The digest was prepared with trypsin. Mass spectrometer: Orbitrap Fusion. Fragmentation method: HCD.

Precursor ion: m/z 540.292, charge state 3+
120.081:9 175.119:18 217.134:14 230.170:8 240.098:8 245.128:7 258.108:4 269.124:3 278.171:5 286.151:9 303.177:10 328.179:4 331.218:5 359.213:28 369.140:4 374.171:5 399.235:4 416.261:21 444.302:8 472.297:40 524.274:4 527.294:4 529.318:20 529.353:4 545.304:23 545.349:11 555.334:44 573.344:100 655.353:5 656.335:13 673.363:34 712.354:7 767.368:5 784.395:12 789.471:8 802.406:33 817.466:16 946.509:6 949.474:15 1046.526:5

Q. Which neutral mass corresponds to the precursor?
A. It is 1617.854 Da, since (m/z − 1.00728) × 3 gives that value.

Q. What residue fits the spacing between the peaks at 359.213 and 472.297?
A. The residue mass of leucine or isoleucine (L/I) is 113.084, which matches the gap of 113.084.

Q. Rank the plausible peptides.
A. [TMT6plex]-ELTPFEQELQR
Probability correct: 0.99
Other possibilities: none found

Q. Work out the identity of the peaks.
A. {"120.081": "Imm-F", "175.119": "y1", "217.134": "PF-CO internal", "230.170": "whole tag", "240.098": "EQ-H2O internal", "245.128": "PF internal", "258.108": "EQ internal", "286.151": "y2-NH3", "303.177": "y2", "328.179": "y5-H2O++", "331.218": "a1", "359.213": "b1", "374.171": "PFE internal", "399.235": "y3-NH3", "416.261": "y3", "444.302": "a2", "472.297": "b2", "527.294": "y4-H2O", "545.304": "y4", "545.349": "a3", "555.334": "b3-H2O", "573.344": "b3", "655.353": "y5-H2O", "656.335": "y5-NH3", "673.363": "y5", "784.395": "y6-H2O", "789.471": "a5", "802.406": "y6", "817.466": "b5", "946.509": "b6", "949.474": "y7", "1046.526": "y8"}

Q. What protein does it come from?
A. Uncharacterized protein, isoform H (CG17926, M9NFP8), residues 159 to 169; the same sequence is also encoded elsewhere (other genes: 2).

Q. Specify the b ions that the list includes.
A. b1, b2, b3, b5 and b6.

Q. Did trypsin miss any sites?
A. None.